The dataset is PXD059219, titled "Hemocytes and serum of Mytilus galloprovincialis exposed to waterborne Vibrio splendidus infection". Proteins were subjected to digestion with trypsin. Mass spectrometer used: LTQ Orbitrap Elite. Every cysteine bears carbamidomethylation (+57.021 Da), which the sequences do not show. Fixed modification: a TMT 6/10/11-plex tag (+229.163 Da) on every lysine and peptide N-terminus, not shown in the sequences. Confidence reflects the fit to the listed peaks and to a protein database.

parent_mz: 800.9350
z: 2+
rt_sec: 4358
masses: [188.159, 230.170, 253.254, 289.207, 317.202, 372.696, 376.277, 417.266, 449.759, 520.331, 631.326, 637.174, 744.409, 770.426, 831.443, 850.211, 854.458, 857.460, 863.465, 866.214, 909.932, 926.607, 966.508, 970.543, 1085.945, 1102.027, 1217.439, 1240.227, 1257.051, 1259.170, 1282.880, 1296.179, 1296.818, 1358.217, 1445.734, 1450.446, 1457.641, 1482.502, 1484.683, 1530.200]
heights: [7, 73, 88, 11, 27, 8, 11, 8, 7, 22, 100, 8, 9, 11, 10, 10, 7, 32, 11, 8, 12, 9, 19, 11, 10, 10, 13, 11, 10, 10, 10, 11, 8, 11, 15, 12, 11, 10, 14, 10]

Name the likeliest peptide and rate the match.
* SQADISYSGSK: 0.99

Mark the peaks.
230.170 (cleaved tag) | 289.207 (a1) | 317.202 (b1) | 376.277 (y1) | 417.266 (a2) | 520.331 (y3) | 631.326 (b4) | 744.409 (b5) | 770.426 (y5) | 831.443 (b6) | 857.460 (y6) | 970.543 (y7)

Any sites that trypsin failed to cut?
It has none.

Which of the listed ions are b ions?
b1, b4, b5 and b6.